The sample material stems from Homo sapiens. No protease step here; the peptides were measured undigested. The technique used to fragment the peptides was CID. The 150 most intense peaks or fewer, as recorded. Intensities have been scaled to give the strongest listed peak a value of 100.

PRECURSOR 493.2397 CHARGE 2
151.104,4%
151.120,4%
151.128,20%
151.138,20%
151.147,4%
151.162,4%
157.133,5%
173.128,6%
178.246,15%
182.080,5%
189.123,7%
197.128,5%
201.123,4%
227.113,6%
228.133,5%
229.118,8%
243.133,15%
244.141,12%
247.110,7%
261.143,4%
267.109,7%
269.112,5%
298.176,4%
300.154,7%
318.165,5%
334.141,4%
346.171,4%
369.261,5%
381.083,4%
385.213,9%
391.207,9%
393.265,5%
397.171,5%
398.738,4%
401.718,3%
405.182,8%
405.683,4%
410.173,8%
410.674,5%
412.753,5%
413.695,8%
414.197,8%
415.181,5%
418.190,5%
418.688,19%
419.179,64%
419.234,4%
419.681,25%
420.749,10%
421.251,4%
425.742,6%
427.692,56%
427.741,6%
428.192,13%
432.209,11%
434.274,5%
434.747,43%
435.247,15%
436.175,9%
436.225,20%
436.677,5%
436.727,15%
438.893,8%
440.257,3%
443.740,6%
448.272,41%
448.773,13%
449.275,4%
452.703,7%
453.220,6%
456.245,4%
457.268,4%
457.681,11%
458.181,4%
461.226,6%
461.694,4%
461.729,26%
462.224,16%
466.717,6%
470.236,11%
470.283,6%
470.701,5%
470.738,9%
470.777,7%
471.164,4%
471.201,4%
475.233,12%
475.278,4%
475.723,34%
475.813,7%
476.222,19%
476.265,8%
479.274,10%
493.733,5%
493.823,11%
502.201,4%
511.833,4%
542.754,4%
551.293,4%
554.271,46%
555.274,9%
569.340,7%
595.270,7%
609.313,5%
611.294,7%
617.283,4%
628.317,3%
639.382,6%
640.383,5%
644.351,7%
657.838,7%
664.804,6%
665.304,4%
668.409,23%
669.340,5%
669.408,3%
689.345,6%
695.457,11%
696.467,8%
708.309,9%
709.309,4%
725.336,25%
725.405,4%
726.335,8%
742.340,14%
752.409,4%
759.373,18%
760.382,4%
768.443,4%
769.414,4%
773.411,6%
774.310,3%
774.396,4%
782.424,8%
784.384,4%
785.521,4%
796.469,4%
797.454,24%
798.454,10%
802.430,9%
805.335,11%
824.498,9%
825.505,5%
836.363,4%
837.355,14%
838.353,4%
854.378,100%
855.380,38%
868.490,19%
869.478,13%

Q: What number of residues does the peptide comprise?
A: 8 amino acid residues.

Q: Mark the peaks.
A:
261.143	y2
432.209	y4
595.270	y5
742.340	y6
244.141	b2
391.207	b3
554.271	b4
611.294	b5
725.336	b6
854.378	b7
427.692	b7(2+)
243.133	y2-H2O
414.197	y4-H2O
415.181	y4-NH3
227.113	b2-NH3
708.309	b6-NH3
836.363	b7-H2O
837.355	b7-NH3
418.688	b7-H2O(2+)
419.179	b7-NH3(2+)
419.681	b7-NH3(2+)+i
428.192	b7(2+)+i
555.274	b4+i
709.309	b6-NH3+i
726.335	b6+i
838.353	b7-NH3+i
855.380	b7+i

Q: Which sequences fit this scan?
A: SRFYGNEL
P(correct): 0.99
Other contenders: none in contention

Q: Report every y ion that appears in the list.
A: y2, y4, y5 and y6.

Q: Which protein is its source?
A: DNA polymerase kappa (POLK, Q9UBT6), residues 47 to 54.

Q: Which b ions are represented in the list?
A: b2, b3, b4, b5, b6 and b7.